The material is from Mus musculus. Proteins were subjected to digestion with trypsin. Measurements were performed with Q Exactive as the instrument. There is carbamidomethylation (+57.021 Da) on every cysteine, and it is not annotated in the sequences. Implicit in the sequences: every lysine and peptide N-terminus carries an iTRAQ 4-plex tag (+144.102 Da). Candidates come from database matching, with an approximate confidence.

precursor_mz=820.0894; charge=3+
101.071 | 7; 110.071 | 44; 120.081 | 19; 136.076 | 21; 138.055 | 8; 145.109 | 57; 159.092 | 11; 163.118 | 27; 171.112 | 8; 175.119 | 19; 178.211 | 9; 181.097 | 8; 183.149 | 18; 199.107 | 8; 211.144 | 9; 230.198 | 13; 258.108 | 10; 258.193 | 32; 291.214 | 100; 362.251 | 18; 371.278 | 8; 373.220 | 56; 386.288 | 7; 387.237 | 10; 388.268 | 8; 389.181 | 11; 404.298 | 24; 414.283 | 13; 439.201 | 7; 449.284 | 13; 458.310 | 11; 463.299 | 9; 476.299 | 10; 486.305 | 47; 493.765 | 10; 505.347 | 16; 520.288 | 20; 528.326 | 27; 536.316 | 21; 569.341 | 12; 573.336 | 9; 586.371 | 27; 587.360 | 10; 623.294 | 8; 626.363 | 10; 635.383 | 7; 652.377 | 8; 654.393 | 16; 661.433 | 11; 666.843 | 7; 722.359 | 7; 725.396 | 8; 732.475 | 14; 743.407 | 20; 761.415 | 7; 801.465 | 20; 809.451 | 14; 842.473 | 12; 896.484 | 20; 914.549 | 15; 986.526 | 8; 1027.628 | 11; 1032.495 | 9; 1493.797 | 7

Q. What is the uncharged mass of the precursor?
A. That works out to 2457.246 Da: (m/z − 1.00728) × 3.

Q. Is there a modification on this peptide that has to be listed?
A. No, none.

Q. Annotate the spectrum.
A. 291.214 = y1 | 362.251 = y2 | 449.284 = y3 | 536.316 = y4 | 635.383 = y5 | 809.451 = y7 | 896.484 = y8 | 387.237 = b2 | 486.305 = b3 | 573.336 = b4 | 761.415 = b6 | 743.407 = b6-H2O | 842.473 = b7-H2O | 986.526 = b9-H2O | 458.310 = a3 | 101.071 = immonium Q | 145.109 = tag ion

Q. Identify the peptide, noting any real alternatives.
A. ELVSSTVSGAQEMVSSSVSSAK 0.99

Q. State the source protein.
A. Perilipin-3 (Plin3, Q9DBG5), residues 123 to 144.

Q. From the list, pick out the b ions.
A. b2, b3, b4 and b6.

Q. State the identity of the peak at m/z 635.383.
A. m/z 635.383 is due to y5, that is, the last 5 residues (VSSAK), charge 1+.